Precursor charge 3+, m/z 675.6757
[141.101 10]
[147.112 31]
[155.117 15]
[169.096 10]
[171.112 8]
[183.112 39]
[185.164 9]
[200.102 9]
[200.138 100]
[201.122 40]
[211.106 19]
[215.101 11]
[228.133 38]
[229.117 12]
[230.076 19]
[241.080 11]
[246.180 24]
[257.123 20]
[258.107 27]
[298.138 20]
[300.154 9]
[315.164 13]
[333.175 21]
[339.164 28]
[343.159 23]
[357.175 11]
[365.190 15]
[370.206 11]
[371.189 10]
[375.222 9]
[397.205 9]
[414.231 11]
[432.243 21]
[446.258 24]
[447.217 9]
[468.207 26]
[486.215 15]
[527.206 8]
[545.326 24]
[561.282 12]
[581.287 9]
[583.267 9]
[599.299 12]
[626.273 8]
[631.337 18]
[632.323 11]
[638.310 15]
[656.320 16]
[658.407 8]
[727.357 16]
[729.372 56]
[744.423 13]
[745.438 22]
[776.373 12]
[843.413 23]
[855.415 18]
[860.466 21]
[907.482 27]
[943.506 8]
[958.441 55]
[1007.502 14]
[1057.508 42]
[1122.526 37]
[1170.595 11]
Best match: EVQELGAQIVDNPAEVADK
ID confidence: secure
Calculated mass: 2024.0062 Da | Precursor mass error: -0.5 ppm | Bond coverage: 16 of 18 | Species: Sparus aurata | Measured neutral mass: 2024.005 Da
Fragment assignments:
[141.101 10] "int PA-28"
[147.112 31] "y1"
[155.117 15] "unassigned"
[169.096 10] "int PA"
[171.112 8] "int LG"
[183.112 39] "unassigned"
[185.164 9] "unassigned"
[200.102 9] "int AQ"
[200.138 100] "int VQ-28"
[201.122 40] "a2"
[211.106 19] "b2-18"
[215.101 11] "int VD"
[228.133 38] "int VQ"
[229.117 12] "b2"
[230.076 19] "int DN"
[241.080 11] "unassigned"
[246.180 24] "unassigned"
[257.123 20] "int GAQ"
[258.107 27] "int QE"
[298.138 20] "int PAE"
[300.154 9] "int ELG"
[315.164 13] "y3-18"
[333.175 21] "y3"
[339.164 28] "b3-18"
[343.159 23] "unassigned"
[357.175 11] "b3"
[365.190 15] "y7^2"
[370.206 11] "int LGAQ"
[371.189 10] "int QEL"
[375.222 9] "unassigned"
[397.205 9] "int PAEV"
[414.231 11] "y4-18"
[432.243 21] "y4"
[446.258 24] "unassigned"
[447.217 9] "unassigned"
[468.207 26] "b4-18"
[486.215 15] "b4"
[527.206 8] "unassigned"
[545.326 24] "unassigned"
[561.282 12] "y5"
[581.287 9] "b5-18"
[583.267 9] "int PAEVAD"
[599.299 12] "b5"
[626.273 8] "unassigned"
[631.337 18] "unassigned"
[632.323 11] "y6"
[638.310 15] "b6-18"
[656.320 16] "b6"
[658.407 8] "unassigned"
[727.357 16] "b7"
[729.372 56] "y7"
[744.423 13] "unassigned"
[745.438 22] "unassigned"
[776.373 12] "unassigned"
[843.413 23] "y8"
[855.415 18] "b8"
[860.466 21] "unassigned"
[907.482 27] "unassigned"
[943.506 8] "unassigned"
[958.441 55] "y9"
[1007.502 14] "unassigned"
[1057.508 42] "y10"
[1122.526 37] "unassigned"
[1170.595 11] "y11"

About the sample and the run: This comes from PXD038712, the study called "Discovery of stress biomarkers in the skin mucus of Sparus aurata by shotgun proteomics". This one is from Sparus aurata. Sample details: material: skin mucus; treatment: hypoxia. Peptides were produced with trypsin as the protease. Measured on Q Exactive.